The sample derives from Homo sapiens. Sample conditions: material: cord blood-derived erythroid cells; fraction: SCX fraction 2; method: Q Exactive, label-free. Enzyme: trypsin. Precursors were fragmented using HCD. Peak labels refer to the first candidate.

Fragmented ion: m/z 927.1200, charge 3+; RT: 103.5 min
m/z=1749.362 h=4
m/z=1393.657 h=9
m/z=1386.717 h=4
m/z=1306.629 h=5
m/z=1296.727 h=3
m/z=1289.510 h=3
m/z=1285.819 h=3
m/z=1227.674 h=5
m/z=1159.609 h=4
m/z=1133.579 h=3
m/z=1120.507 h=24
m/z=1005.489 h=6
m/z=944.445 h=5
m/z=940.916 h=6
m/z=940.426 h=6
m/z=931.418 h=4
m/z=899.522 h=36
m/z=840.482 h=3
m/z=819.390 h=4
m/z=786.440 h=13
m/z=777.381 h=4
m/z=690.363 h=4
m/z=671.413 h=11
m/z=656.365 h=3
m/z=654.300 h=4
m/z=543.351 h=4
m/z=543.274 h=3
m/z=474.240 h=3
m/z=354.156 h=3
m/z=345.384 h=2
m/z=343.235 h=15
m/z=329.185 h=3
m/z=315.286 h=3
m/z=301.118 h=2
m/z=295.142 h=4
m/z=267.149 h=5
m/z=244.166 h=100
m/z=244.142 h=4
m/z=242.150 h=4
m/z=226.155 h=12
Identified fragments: 244.166 = y2, 343.235 = y3, 543.351 = y5, 671.413 = y7, 786.440 = y8, 899.522 = y9, 1227.674 = y12, 329.185 = b3, 819.390 = b9, 1005.489 = b11, 1120.507 = b12, 940.426 = b19++, 226.155 = y2-H2O, 931.418 = b19-H2O++, 301.118 = internal ADN
Proposed peptide: KAEGSTGTSSVDWSSADNVLDGASLVPK isolated at M+1 90%
Elemental formula: C117H188N32O46; Theoretical neutral mass: 2777.3355 Da; Protein: Oxysterol-binding protein 2 (OSBP2, Q969R2); Residues: 475-502; Organism: Homo sapiens